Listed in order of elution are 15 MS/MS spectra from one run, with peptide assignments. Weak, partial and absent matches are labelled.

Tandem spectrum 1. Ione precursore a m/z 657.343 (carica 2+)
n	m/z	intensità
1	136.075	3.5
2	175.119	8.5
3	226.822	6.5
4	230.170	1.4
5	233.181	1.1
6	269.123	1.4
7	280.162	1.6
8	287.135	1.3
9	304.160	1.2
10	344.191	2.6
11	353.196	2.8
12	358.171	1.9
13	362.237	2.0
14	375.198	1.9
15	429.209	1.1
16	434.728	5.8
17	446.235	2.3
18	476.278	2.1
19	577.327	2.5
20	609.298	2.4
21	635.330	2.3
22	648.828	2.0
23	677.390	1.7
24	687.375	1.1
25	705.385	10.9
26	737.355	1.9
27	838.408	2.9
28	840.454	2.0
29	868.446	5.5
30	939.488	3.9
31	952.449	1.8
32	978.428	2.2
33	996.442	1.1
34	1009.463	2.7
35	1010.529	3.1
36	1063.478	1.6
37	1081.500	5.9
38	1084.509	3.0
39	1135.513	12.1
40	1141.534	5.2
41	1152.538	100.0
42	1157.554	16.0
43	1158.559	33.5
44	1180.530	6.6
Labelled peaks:
175.119  y1
304.160  y2
375.198  y3
446.235  y4
609.298  y5
737.355  y6
838.408  y7
952.449  y8
362.237  b1
476.278  b2
577.327  b3
705.385  b4
868.446  b5
939.488  b6
1010.529  b7
287.135  y2-NH3
358.171  y3-NH3
429.209  y4-NH3
687.375  b4-H2O
677.390  a4
840.454  a5
648.828  precursor-NH3^2+
136.075  imm. Y
Hits: {"(tmtpro)-GNTQYAAER": "99%"}
Matched intensity: 24% | Cleavages seen: 8 of 8 | Species: Bdellovibrio bacteriovorus

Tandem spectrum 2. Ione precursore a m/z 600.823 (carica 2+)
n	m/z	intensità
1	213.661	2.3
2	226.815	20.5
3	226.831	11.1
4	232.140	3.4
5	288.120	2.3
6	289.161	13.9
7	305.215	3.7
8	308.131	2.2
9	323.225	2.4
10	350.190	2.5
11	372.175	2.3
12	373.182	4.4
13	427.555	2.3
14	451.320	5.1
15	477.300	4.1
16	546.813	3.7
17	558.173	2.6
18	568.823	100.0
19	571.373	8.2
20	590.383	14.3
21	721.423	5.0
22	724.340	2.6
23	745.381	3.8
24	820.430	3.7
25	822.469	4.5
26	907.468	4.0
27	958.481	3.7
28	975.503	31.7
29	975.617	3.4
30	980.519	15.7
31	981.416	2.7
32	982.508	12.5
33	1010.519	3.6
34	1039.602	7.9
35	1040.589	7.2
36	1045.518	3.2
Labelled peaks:
232.140  y2
724.340  y6
477.300  b2
590.383  b3
721.423  b4
822.469  b5
568.823  precursor-CH4SO^2+
305.215  cleaved tag
Hits: {"(tmtpro)-TALMTM(ox)GR": "60%", "(tmtpro)-TAIMTM(ox)GR": "30%"}
The sequence fits with Ile and with Leu.

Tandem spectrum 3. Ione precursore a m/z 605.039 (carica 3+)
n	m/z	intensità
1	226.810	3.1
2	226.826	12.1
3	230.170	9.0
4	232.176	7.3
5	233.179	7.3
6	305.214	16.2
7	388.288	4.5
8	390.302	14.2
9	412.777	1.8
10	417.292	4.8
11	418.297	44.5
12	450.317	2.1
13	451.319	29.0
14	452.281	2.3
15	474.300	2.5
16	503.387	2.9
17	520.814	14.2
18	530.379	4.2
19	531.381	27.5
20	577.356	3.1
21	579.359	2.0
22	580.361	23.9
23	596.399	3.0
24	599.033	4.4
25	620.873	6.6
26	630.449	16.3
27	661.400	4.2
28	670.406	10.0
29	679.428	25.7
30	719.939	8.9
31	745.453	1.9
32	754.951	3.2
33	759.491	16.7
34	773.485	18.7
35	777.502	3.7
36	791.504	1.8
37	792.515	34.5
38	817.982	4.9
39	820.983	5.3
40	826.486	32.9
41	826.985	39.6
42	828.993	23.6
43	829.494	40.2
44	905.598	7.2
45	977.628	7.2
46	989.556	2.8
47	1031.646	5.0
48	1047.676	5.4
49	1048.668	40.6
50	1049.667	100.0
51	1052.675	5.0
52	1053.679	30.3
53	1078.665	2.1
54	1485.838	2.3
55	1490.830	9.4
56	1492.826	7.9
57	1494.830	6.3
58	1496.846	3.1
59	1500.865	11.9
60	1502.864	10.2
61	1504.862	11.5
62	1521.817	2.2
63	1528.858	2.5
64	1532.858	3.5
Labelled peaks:
474.300  y4
773.485  y7
989.556  y9
412.777  b2^2+
520.814  b4^2+
577.356  b5^2+
620.873  b6^2+
670.406  b7^2+
719.939  b8^2+
661.400  b7-H2O^2+
599.033  precursor-H2O^3+
305.214  cleaved tag
Hits: {"(tmtpro)-SK(tmtpro)TDISVVLSR": "90%"}
Matched intensity: 11% | Cleavages seen: 6 of 10 | Species: Bdellovibrio bacteriovorus

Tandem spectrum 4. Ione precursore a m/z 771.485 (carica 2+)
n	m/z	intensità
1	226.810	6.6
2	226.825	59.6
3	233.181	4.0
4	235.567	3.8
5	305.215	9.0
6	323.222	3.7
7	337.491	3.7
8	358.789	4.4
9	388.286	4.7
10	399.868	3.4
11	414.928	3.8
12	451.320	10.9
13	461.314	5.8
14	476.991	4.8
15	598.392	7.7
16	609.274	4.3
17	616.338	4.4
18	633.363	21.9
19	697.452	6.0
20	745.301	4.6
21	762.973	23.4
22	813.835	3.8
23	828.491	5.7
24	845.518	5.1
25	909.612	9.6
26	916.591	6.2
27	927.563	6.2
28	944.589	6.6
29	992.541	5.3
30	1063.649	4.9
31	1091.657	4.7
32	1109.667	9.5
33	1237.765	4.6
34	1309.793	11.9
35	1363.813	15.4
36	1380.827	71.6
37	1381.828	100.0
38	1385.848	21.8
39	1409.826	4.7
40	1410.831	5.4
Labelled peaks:
451.320  y1
598.392  y2
697.452  y3
909.612  y5
461.314  b1
633.363  b3
845.518  b5
944.589  b6
1091.657  b7
1063.649  y7-H2O
616.338  b3-NH3
828.491  b5-NH3
927.563  b6-NH3
916.591  a6
762.973  precursor-NH3^2+
305.215  cleaved tag
Hits: {"(tmtpro)-RGDIVVFK(tmtpro)": "99%"}
Matched intensity: 27% | Cleavages seen: 5 of 7

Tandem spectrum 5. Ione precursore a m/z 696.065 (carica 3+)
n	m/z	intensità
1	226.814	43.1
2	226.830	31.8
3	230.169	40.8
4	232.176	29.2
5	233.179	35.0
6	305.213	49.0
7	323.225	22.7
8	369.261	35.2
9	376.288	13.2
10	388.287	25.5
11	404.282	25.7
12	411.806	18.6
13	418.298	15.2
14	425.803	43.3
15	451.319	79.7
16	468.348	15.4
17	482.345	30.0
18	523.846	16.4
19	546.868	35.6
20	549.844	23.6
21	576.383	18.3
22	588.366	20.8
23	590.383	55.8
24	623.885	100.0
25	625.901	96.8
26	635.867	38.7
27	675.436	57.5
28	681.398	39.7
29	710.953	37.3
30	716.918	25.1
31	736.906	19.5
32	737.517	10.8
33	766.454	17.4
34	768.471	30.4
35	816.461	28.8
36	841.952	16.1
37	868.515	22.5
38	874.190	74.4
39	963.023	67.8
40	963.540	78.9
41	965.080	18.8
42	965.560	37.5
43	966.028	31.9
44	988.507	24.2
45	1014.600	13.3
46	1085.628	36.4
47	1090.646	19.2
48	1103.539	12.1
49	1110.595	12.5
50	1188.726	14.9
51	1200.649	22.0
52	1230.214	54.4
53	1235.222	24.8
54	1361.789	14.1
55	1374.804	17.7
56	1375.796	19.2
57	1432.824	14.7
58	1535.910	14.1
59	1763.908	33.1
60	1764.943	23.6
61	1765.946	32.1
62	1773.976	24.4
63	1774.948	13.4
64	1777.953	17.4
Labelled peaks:
451.319  y1
816.461  y4
988.507  y6
1103.539  y7
841.952  y9^2+
404.282  b1
549.844  b4^2+
635.867  b6^2+
736.906  b8^2+
376.288  a1
305.213  cleaved tag
Hits: {"(tmtpro)-VFK(tmtpro)DGDAMYK(tmtpro)": "90%"}
Matched intensity: 16% | Cleavages seen: 6 of 9 | Species: Bdellovibrio bacteriovorus

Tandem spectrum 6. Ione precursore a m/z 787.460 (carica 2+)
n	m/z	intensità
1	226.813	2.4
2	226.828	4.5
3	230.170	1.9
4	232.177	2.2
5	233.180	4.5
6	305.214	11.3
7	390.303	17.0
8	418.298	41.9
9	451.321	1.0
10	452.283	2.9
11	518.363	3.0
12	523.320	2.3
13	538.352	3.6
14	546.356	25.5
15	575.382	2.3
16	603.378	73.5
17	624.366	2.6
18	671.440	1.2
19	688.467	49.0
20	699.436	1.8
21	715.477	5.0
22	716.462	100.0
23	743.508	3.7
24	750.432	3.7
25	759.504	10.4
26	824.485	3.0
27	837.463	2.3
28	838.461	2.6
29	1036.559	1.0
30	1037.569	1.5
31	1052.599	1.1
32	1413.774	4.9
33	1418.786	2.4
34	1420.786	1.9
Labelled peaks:
451.321  y1
538.352  y2
750.432  y4
837.463  y5
452.283  b1
523.320  b2
624.366  b3
824.485  b5
1036.559  b7
305.214  cleaved tag
Hits: {"(tmtpro)-FATLSPDSK(tmtpro)": "90%"}
Matched intensity: 8% | Cleavages seen: 7 of 8 | Species: Bdellovibrio bacteriovorus

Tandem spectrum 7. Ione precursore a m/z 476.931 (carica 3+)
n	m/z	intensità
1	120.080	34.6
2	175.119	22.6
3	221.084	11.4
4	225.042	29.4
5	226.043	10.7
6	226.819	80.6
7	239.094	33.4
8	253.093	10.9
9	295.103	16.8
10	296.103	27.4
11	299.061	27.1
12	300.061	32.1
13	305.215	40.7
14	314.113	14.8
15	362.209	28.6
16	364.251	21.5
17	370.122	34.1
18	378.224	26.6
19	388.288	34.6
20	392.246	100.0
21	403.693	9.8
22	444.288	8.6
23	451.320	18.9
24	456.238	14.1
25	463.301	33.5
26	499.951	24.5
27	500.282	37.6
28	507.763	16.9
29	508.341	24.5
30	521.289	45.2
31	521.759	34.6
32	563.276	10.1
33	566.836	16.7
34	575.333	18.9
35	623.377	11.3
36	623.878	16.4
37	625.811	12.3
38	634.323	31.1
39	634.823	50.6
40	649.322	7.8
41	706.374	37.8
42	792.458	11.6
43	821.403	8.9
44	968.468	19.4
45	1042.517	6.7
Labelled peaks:
175.119  y1
575.333  y5
706.374  y6
821.403  y7
968.468  y8
362.209  b3^2+
456.238  b5^2+
1042.517  b6
521.759  b6^2+
120.080  imm. F
305.215  cleaved tag
Hits: {"(tmtpro)-RFDMGMIVR": "99%"}
Matched intensity: 23% | Cleavages seen: 7 of 8 | Species: Bdellovibrio bacteriovorus

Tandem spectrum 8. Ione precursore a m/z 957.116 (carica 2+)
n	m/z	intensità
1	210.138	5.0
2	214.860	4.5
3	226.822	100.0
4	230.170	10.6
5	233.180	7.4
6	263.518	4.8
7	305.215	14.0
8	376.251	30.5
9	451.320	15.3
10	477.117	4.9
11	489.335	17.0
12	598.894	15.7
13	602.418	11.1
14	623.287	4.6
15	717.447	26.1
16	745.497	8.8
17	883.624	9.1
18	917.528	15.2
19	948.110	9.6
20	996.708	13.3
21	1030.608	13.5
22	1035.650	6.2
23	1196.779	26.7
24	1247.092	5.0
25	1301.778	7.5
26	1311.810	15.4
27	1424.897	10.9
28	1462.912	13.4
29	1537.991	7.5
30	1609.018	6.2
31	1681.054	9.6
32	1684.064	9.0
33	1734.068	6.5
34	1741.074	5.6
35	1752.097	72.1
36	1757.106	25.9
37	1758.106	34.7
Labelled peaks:
451.320  y1
883.624  y2
996.708  y3
1196.779  y5
598.894  y5^2+
1311.810  y6
1424.897  y7
1537.991  y8
376.251  b1
489.335  b2
602.418  b3
717.447  b4
917.528  b6
1030.608  b7
1462.912  b8
948.110  precursor-H2O^2+
305.215  cleaved tag
Hits: {"(tmtpro)-ALLDAELK(tmtpro)K(tmtpro)": "99%"}
Matched intensity: 44% | Cleavages seen: 7 of 8 | Species: Bdellovibrio bacteriovorus

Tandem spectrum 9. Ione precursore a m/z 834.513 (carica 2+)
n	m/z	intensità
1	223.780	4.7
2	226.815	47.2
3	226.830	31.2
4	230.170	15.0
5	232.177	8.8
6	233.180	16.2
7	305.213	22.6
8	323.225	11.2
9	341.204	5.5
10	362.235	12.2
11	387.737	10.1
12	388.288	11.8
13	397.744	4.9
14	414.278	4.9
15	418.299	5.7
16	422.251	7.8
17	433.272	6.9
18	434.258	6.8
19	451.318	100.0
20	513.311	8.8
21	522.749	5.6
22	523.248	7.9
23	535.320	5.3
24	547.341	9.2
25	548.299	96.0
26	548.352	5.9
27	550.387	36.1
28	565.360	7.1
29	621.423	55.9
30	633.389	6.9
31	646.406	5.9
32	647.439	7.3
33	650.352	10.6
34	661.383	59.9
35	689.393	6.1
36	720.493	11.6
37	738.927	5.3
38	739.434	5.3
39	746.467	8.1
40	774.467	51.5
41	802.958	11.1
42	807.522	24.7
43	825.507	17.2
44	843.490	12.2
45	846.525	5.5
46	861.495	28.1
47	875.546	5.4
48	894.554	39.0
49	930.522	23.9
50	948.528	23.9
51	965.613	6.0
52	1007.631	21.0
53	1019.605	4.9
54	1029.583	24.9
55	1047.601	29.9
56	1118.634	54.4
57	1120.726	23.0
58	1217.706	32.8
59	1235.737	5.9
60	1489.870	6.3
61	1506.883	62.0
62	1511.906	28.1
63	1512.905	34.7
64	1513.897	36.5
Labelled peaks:
451.318  y1
550.387  y2
621.423  y3
720.493  y4
807.522  y5
894.554  y6
1007.631  y7
1120.726  y8
1235.737  y9
362.235  b1
433.272  b2
548.299  b3
661.383  b4
774.467  b5
861.495  b6
948.528  b7
1047.601  b8
1118.634  b9
1217.706  b10
843.490  b6-H2O
930.522  b7-H2O
1029.583  b8-H2O
633.389  a4
746.467  a5
1019.605  a8
825.507  precursor-H2O^2+
305.213  cleaved tag
Hits: {"(tmtpro)-GADILSSVAVK(tmtpro)": "99%"}
Matched intensity: 64% | Cleavages seen: 10 of 10 | Species: Bdellovibrio bacteriovorus

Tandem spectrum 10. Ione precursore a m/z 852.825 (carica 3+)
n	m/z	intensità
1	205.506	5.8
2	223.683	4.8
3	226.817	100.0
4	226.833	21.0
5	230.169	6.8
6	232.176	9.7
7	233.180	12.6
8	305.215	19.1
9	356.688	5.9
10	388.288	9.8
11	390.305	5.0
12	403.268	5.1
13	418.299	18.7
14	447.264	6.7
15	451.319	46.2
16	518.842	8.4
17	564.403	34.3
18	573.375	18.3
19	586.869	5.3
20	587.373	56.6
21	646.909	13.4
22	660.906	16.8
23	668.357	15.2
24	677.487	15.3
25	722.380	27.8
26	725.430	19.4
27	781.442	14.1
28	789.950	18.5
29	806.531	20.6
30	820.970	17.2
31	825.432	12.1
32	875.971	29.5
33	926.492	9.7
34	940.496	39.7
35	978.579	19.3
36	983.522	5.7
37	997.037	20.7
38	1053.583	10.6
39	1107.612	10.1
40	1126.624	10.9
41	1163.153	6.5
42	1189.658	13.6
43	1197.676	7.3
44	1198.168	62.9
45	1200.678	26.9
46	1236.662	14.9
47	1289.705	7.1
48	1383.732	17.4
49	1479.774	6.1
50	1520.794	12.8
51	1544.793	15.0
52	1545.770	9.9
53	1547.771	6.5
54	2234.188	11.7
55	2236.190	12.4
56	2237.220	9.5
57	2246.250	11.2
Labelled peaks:
451.319  y1
564.403  y2
677.487  y3
806.531  y4
978.579  y6
1107.612  y7
1236.662  y8
1383.732  y9
1520.794  y10
418.299  b1
518.842  b3^2+
587.373  b4^2+
660.906  b5^2+
725.430  b6^2+
789.950  b7^2+
875.971  b9^2+
940.496  b10^2+
997.037  b11^2+
1053.583  b12^2+
781.442  b7-NH3^2+
390.305  a1
305.215  cleaved tag
Hits: {"(tmtpro)-IK(tmtpro)WHFEEGDEILK(tmtpro)": "99%"}
Matched intensity: 47% | Cleavages seen: 10 of 12 | Species: Bdellovibrio bacteriovorus

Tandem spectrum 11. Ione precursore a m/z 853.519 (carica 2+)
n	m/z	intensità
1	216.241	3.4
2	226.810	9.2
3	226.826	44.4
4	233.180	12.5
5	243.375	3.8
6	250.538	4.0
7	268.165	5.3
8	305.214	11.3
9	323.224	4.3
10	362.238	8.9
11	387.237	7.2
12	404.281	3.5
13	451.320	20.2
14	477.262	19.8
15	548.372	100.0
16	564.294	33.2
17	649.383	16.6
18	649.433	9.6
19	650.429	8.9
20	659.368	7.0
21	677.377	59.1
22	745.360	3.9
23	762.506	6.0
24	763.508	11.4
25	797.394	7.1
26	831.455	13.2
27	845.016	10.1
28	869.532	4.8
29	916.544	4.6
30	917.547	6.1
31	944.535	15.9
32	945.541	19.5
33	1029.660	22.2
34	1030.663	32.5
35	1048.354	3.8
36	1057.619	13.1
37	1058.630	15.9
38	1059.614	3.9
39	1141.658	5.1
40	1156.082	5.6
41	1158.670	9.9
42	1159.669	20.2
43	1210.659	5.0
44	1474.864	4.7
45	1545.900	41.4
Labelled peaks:
451.320  y1
548.372  y2
762.506  y4
1029.660  y7
362.238  b1
477.262  b2
564.294  b3
677.377  b4
831.455  b6
944.535  b7
1057.619  b8
1158.670  b9
659.368  b4-H2O
649.383  a4
916.544  a7
268.165  int(LPG)
305.214  cleaved tag
1058.630  b8 M+1
Hits: {"(tmtpro)-GDSLPGLLTPK(tmtpro)": "99%"}
Matched intensity: 56% | Cleavages seen: 9 of 10 | Species: Bdellovibrio bacteriovorus

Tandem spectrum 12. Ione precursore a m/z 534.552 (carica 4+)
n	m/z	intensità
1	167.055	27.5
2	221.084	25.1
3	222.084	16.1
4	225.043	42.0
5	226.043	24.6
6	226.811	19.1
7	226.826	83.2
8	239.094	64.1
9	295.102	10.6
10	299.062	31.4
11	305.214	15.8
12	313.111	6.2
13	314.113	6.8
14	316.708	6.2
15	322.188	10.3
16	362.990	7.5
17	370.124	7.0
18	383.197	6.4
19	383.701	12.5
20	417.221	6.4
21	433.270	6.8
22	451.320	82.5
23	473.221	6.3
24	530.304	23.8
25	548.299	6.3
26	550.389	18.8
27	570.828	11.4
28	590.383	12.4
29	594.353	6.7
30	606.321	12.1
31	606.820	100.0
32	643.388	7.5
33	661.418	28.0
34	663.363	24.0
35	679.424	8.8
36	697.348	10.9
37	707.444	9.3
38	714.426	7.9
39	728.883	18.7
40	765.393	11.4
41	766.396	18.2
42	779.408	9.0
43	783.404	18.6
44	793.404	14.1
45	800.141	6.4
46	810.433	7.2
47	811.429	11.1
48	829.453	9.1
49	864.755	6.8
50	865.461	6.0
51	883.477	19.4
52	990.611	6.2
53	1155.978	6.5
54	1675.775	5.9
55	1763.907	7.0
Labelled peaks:
451.320  y1
550.389  y2
679.424  y3
606.820  b7^2+
663.363  b8^2+
728.883  b9^2+
793.404  b10^2+
661.418  y3-H2O
305.214  cleaved tag
Hits: {"(tmtpro)-VFQFRDDIMEVK(tmtpro)": "90%"}
Matched intensity: 31% | Cleavages seen: 5 of 11 | Species: Bdellovibrio bacteriovorus
Apparently also in the isolation window: (tmtpro)-TALAIDAIINQR, 3+, precursor 534.99. Ions: y3 417.221, y4 530.304, b3 590.383, y5 643.388, y6 714.426, y7 829.453

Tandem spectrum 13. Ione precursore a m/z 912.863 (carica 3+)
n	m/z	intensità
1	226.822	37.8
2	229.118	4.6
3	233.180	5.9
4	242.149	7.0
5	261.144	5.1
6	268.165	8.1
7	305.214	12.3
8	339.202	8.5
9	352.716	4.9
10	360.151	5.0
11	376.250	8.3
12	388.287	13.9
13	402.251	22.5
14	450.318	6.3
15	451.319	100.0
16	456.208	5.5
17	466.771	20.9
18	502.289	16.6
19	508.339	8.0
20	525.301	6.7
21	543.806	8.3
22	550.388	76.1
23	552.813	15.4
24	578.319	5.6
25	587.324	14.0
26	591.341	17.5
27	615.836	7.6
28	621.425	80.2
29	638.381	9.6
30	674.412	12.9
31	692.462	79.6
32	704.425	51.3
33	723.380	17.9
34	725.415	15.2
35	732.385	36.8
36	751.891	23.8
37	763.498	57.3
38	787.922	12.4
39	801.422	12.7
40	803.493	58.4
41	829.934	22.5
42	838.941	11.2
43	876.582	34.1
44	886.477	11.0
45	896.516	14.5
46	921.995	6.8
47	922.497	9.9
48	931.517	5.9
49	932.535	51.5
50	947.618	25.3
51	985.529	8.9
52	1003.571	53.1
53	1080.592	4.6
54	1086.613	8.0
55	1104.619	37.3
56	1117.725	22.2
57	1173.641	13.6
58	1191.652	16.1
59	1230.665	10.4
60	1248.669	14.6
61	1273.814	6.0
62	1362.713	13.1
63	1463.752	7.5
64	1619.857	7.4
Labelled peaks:
451.319  y1
550.388  y2
621.425  y3
692.462  y4
763.498  y5
876.582  y6
947.618  y7
1117.725  y9
1273.814  y11
376.250  b1
591.341  b4
704.425  b5
803.493  b6
932.535  b7
1003.571  b8
1104.619  b9
1191.652  b10
1248.669  b11
1362.713  b12
1463.752  b13
1619.857  b15
1086.613  b9-H2O
1173.641  b10-H2O
1230.665  b11-H2O
229.118  int(VE)
242.149  int(GLA)
360.151  int(TSGN)
305.214  cleaved tag
Hits: {"(tmtpro)-AGGTIVEATSGNTGVGLALAAAVK(tmtpro)": "99%"}
Matched intensity: 66% | Cleavages seen: 19 of 23 | Species: Bdellovibrio bacteriovorus

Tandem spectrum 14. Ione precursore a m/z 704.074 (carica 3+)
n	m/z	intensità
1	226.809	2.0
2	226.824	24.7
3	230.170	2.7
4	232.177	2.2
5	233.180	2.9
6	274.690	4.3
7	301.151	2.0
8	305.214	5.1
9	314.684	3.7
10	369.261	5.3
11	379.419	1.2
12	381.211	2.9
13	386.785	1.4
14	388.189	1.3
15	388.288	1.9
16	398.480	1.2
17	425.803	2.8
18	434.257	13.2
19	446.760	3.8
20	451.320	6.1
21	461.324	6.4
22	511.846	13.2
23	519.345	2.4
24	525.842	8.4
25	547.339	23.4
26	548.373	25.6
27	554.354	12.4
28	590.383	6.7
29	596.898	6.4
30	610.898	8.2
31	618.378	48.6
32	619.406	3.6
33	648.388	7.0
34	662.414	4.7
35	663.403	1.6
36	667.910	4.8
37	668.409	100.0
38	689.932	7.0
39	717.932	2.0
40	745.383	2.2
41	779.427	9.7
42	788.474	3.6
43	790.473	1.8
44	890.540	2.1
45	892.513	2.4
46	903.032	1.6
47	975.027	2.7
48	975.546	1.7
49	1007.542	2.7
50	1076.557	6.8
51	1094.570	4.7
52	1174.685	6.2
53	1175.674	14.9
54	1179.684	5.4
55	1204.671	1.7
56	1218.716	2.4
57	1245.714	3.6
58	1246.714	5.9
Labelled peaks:
451.320  y1
548.373  y2
274.690  y2^2+
662.414  y3
790.473  y4
1218.716  y8
434.257  b1
547.339  b2
648.388  b3
779.427  b4
892.513  b5
1007.542  b6
1094.570  b7
1076.557  b7-H2O
519.345  a2
305.214  cleaved tag
Hits: {"(tmtpro)-EITMLDSLLQNPK(tmtpro)": "99%"}
Matched intensity: 26% | Cleavages seen: 11 of 12 | Species: Bdellovibrio bacteriovorus

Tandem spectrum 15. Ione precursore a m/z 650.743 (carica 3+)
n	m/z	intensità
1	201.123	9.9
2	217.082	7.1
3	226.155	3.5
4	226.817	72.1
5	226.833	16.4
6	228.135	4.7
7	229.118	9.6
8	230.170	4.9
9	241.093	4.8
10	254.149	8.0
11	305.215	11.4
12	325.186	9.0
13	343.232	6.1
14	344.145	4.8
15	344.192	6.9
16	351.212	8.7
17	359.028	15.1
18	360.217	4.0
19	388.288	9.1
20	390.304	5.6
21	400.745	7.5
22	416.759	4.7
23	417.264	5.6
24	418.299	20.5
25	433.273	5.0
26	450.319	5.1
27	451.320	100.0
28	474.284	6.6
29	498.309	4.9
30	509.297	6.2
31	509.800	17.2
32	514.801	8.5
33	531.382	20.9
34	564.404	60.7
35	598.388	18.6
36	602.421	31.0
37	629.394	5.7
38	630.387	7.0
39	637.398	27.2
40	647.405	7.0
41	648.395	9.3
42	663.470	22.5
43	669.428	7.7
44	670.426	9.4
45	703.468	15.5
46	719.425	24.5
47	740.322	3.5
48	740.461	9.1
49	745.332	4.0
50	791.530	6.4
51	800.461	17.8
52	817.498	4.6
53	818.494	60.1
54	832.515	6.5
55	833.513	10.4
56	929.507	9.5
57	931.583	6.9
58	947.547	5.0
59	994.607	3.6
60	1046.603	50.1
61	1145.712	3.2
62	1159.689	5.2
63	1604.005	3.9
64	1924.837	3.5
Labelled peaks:
451.320  y1
564.404  y2
663.470  y3
791.530  y4
418.299  b1
531.382  b2
602.421  b3
703.468  b4
818.494  b5
931.583  b6
1046.603  b7
1159.689  b8
390.304  a1
201.123  int(DI-CO)
217.082  int(TD)
228.135  int(QV)
229.118  int(DI)
344.145  int(DID)
305.215  cleaved tag
Hits: {"(tmtpro)-LLATDIDLQVLK(tmtpro)": "99%"}
Matched intensity: 51% | Cleavages seen: 11 of 11 | Species: Bdellovibrio bacteriovorus
Apparently also in the isolation window: (tmtpro)-LETALNAAESLGGAPGVAAFK(tmtpro), 4+, precursor 649.62. Ions: y2 598.388, y3 669.428, b4 719.425, y4 740.461, b5 832.515

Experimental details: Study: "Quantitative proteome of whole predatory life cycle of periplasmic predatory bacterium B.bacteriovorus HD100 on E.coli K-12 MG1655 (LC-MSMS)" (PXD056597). The sample was prepared from Bdellovibrio bacteriovorus HD100. For digestion, trypsin was used. The data come from Orbitrap Fusion Lumos.